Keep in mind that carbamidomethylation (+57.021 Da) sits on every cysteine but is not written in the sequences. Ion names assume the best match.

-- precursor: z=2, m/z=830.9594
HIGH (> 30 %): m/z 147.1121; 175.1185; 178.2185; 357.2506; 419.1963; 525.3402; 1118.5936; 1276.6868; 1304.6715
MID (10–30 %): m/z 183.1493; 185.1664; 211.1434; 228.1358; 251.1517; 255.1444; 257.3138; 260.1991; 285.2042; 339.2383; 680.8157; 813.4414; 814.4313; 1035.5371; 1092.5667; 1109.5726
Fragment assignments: 357.2506 = y3, 1276.6868 = a12, 1304.6715 = b12, 147.1121 = y1, 525.3402 = y5, 183.1493 = internal PL-CO, 1035.5371 = b9, 211.1434 = internal PL, 339.2383 = y3-H2O, 285.2042 = b2, 260.1991 = y2
Best hit: KRPTGSFNFTPAPLK [high]
Modifications: none; Calculated monoisotopic mass: 1659.9097 Da; Error: -3.3 ppm; Matched intensity: 54%; Bonds covered: 6 of 14; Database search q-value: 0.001; Precursor neutral mass: 1659.904 Da; Stretches of unproven order: K1-R2, P3-F9, P11-A12

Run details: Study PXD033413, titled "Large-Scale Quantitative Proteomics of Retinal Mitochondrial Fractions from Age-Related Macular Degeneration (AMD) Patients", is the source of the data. Material from Homo sapiens was analysed. Conditions of this sample: material: retinal pigment epithelium, organelle-enriched fraction; clinical group: early AMD (Minnesota Grading System stage 2). Digestion protease: trypsin. The instrument used was Orbitrap Fusion Lumos.